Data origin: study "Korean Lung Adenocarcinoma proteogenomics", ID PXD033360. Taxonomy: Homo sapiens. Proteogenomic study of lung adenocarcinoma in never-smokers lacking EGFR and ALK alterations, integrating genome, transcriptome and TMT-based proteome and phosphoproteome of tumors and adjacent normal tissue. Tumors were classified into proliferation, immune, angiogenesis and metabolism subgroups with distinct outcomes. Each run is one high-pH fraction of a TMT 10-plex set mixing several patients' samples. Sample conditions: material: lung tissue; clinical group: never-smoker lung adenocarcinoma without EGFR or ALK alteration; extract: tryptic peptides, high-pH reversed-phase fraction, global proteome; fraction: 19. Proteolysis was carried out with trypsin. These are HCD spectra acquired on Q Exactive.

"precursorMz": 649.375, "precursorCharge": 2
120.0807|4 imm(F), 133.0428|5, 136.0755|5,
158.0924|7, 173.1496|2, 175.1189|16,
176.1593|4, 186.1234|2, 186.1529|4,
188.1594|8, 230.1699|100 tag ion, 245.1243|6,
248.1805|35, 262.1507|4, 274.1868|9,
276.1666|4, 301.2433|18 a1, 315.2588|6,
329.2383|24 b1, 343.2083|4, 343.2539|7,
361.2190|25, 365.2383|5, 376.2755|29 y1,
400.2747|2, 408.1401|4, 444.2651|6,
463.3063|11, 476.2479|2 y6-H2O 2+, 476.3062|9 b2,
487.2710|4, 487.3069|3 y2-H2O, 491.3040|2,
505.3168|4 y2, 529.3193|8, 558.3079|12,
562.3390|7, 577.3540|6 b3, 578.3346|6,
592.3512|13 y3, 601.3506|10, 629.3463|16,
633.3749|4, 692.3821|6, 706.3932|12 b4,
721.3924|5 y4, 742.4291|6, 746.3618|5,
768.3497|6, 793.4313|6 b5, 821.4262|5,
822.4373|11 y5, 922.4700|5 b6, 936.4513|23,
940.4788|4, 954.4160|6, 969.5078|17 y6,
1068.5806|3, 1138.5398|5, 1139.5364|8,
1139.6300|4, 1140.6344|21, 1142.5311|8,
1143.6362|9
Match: (tmt)-VFTESEK(tmt) (prob. 0.99)
PTMs: a TMT 6/10/11-plex tag on the N-terminus and a TMT 6/10/11-plex tag on K7
Bonds covered: 6 of 6
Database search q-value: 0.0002
Protein match: Semaphorin-4B (SEMA4B, Q9NPR2)
Location: 799-805
Organism: Homo sapiens
Residues whose order the peaks leave open: none
Further peaks fit a co-eluting peptide: (tmt)-VDNALQSGNSQESVTEQDSK(tmt), 4+, precursor 649.33. Ions: 444.2651 is b2, 463.3063 is y2, 558.3079 is b3, 578.3346 is y3, 629.3463 is b4, 742.4291 is b5